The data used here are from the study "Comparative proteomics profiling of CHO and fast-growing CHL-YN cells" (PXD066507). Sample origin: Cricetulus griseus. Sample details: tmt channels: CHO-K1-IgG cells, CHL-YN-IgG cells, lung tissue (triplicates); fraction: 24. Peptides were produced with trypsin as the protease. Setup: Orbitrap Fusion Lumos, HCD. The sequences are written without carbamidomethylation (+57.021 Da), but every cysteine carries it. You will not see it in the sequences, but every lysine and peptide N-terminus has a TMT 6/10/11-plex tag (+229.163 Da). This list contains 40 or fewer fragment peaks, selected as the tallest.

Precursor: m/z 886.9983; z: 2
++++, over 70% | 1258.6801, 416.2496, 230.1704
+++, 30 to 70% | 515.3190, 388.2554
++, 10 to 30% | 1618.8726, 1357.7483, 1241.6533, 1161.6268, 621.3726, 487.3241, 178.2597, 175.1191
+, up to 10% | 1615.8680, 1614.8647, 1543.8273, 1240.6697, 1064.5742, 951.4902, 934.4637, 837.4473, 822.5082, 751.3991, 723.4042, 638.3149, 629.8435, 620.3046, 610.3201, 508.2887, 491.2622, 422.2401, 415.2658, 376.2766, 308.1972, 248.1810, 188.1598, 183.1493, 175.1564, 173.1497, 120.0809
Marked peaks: y1 +R (175.12), y4 +YGL (508.29), y5 +L (621.37), y7 +SE (837.45), y8 +N (951.49), y9 +L (1064.57), y10 +P (1161.63), y11 +P (1258.68), y11++ (629.84), y12 +V (1357.75), b1 +W (416.25), b2 +V (515.32), b5 +PPL (822.51), y4-NH3 (491.26), y8-NH3 (934.46), y11-H2O (1240.67), y11-NH3 (1241.65), a1 (388.26), a2 (487.32), internal PPL (308.20), internal PPLN (422.24), internal PPLNSE (638.31), cleaved tag (230.17)
Potential peptides:
  WVPPLNSELYGLR 99%
Calculated mass: 1771.9824 Da | Precursor error: -0.2 ppm | Explained intensity: 82% | Bonds covered: 9 of 12 | Observed mass: 1771.982 Da